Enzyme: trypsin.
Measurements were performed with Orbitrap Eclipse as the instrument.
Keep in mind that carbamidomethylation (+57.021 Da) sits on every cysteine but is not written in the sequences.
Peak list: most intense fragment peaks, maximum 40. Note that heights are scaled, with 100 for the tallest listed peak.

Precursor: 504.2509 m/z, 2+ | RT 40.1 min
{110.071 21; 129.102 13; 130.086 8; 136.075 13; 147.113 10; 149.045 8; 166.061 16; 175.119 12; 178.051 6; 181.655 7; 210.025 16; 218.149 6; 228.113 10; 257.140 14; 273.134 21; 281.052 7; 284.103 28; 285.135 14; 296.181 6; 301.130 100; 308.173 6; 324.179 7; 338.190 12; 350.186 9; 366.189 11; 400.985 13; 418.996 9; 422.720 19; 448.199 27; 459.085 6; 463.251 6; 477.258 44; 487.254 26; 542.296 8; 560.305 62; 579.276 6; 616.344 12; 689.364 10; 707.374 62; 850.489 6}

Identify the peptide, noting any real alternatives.
1. YHFPSGTAK - 99%

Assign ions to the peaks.
301.13 b2, 560.31 y6, 707.37 y7, 448.20 b3, 273.13 a2, 110.07 imm. H, 422.72 y8++, 257.14 int(HF-CO), 285.14 int(HF), 136.08 imm. Y, 129.10 y1-H2O, 147.11 y1, 689.36 y7-H2O, 542.30 y6-H2O, 130.09 y1-NH3, 463.25 y5, 218.15 y2

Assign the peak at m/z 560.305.
m/z 560.305 = y6; the last 6 residues (PSGTAK), charge 1+.

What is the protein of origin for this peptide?
Uncharacterized protein (Rv3819, O07804), residues 22 to 30.

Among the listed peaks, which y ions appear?
y1, y2, y5, y6, y7 and y8.

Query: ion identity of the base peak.
m/z 301.130 is assigned as b2, that is, the first 2 residues (YH), charge 1+.